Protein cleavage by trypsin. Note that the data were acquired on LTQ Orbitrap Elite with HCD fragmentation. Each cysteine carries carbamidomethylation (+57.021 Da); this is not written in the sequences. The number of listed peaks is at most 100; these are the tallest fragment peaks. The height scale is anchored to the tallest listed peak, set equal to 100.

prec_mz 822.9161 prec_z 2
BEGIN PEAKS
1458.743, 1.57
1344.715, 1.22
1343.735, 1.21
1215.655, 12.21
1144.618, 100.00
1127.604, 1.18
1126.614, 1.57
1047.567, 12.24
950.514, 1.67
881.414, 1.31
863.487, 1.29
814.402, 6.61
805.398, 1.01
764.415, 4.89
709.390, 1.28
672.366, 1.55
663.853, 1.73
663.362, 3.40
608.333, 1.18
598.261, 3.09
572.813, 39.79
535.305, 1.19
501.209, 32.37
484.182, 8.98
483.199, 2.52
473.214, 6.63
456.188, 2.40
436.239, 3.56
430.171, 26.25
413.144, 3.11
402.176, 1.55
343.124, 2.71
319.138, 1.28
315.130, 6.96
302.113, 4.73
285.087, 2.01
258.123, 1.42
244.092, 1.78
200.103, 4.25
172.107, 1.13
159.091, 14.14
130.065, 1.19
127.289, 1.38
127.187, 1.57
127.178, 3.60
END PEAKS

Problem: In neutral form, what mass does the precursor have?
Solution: The m/z less the proton mass (1.00728), all multiplied by 2, is 1643.818 Da.

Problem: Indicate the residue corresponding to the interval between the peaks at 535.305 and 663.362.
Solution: Gap of 128.057 observed, consistent with residue mass 128.059 for glutamine (Q).

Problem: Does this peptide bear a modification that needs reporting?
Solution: Negative.

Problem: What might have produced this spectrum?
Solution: WDQAPPSVTQVSTTK
Estimated confidence: 0.99

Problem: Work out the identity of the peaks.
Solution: 1144.618: y11, 572.813: y11++, 501.209: b4, 430.171: b3, 159.091: imm. W, 1047.567: y10, 1215.655: y12, 484.182: b4-NH3, 315.130: internal DQA, 473.214: a4, 814.402: prec-NH3++, 764.415: y7, 302.113: b2, 200.103: internal QA, 436.239: y4, 663.362: y6, 413.144: b3-NH3, 598.261: b5, 483.199: b4-H2O, 244.092: internal DQ, 663.853: y13-NH3++, 950.514: y9, 1458.743: y14, 1126.614: y11-H2O, 672.366: y13++, 402.176: a3, 881.414: b8, 863.487: y8, 535.305: y5, 608.333: y12++, 172.107: internal QA-CO